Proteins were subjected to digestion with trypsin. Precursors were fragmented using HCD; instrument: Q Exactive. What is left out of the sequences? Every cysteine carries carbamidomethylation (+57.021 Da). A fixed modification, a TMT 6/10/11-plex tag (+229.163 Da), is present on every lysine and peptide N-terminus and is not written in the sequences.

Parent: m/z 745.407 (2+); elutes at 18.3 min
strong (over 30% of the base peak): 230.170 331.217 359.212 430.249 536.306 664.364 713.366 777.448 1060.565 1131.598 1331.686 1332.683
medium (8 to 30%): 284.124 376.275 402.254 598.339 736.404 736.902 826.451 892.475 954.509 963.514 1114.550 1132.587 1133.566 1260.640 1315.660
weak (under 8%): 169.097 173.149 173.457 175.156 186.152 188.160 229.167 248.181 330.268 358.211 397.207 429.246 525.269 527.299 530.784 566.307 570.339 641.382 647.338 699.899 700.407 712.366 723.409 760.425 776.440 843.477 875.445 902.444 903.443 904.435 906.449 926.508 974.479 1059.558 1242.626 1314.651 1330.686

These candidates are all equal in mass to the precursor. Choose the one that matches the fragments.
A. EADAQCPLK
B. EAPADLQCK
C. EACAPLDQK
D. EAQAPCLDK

Best fit: B
b and y ions with a match: 8 for A, 17 for B, 8 for C and 8 for D.

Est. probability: 0.99
What each peak is: b5 (713.366), y7 (1060.565), b1 (359.212), y4 (777.448), intact tag (230.170), b2 (430.249), y2 (536.306), y8 (1131.598), a1 (331.217), y3 (664.364), a2 (402.254), y1 (376.275), y5 (892.475), b7 (954.509), b6 (826.451), prec-H2O++ isotope (736.902), prec-H2O++ (736.404), y6 (963.514), b4 (598.339), int. PAD (284.124), y7++ (530.784), y3-NH3 (647.338), b3 (527.299), y8++ (566.307), a7 (926.508), int. PADLQ (525.269), int. PADL (397.207), int. AP (169.097), y5-NH3 (875.445), y4-NH3 (760.425)